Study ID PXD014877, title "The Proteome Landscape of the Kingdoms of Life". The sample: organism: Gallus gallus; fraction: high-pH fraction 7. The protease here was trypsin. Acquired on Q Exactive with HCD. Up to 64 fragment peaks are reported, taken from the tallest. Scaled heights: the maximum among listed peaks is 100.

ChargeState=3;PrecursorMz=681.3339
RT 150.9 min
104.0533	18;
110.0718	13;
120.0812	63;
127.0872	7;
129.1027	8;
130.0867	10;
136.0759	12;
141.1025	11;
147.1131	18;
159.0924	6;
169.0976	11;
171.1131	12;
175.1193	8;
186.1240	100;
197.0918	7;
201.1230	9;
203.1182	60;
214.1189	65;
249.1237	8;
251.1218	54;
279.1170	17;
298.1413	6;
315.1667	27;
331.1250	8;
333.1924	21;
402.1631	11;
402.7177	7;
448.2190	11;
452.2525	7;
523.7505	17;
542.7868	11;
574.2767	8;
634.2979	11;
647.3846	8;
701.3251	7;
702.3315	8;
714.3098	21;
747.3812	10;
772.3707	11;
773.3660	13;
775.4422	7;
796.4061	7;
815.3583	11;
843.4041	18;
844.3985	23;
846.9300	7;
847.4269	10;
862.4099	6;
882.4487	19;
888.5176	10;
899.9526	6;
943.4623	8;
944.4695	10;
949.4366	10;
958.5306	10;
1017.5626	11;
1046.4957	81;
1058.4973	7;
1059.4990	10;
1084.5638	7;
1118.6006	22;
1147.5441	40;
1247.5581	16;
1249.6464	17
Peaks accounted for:
- 104.0533: M immonium
- 120.0812: F immonium
- 129.1027: y1-H2O
- 130.0867: y1-NH3
- 147.1131: y1
- 251.1218: a2
- 279.1170: b2
- 331.1250: TND internal
- 402.1631: ATND internal
- 796.4061: y13^2
- 846.9300: y14^2
- 847.4269: y14^2 isotope
- 882.4487: y15^2
- 888.5176: y7
- 1017.5626: y8
- 1118.6006: y9
- 1249.6464: y10
Likeliest peptide: FMATNDLMTELQK[+57.0215]DSIK (confidence 0.70)